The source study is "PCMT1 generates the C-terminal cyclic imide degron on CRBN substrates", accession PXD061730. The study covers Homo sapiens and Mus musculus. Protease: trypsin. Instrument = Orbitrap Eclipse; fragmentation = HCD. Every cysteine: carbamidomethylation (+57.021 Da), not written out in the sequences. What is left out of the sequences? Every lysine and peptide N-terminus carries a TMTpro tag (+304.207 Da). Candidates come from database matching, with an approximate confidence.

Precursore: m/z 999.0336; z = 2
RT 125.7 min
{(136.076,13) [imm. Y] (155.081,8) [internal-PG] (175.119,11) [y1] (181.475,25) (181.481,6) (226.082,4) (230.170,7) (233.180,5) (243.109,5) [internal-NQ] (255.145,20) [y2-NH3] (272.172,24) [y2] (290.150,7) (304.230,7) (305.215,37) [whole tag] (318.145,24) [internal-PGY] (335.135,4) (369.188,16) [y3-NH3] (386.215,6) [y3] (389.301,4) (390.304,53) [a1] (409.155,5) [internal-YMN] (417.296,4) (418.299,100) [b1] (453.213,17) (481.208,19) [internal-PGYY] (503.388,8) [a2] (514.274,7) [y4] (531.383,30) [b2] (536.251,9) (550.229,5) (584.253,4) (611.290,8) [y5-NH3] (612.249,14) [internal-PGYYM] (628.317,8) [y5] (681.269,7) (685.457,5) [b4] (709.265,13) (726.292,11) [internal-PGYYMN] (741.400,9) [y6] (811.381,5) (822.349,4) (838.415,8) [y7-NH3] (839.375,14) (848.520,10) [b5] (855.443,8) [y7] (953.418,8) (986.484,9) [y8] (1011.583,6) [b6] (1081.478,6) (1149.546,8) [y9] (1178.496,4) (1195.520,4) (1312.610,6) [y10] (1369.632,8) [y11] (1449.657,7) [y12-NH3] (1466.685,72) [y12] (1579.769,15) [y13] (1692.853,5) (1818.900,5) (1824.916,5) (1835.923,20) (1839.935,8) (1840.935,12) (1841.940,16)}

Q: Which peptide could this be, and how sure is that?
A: LLPGYYMNLNQNPR
Match probability: 99%